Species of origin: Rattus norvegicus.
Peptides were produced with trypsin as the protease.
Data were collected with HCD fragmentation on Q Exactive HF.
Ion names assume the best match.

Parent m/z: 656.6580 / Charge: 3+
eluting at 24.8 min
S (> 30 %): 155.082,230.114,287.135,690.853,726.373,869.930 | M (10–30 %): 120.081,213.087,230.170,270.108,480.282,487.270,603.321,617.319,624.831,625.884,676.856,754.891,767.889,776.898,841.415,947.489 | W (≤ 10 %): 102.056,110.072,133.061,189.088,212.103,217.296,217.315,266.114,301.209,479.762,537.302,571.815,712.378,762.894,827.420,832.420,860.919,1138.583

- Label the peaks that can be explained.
  y1 +N at 133.061, y2 +P at 230.114, y3 +G at 287.135, b1 +[+229.1629]-A at 301.209, b3 +AD at 487.270, b5^2 +K[+229.1629]D at 480.282, b6^2 +N at 537.302, b7^2 +C[+57.0215] at 617.319, b8^2 +F at 690.853, b9^2 +A at 726.373, b10^2 +T at 776.898, b11^2 +E at 841.415, b12^2 +G at 869.930, y2-H2O at 212.103, y2-NH3 at 213.087, y3-NH3 at 270.108, b10-H2O^2 at 767.889, b11-H2O^2 at 832.420, b12-H2O^2 at 860.919, internal-GP at 155.082, Imm-E at 102.056, Imm-F at 120.081, cleaved tag at 230.170

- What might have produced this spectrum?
  1. [+229.1629]-AADK[+229.1629]DNC[+57.0215]FATEGPN, 99%

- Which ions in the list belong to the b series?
  b1, b3, b5, b6, b7, b8, b9, b10, b11 and b12.

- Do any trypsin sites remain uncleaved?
  n = 1; after K4.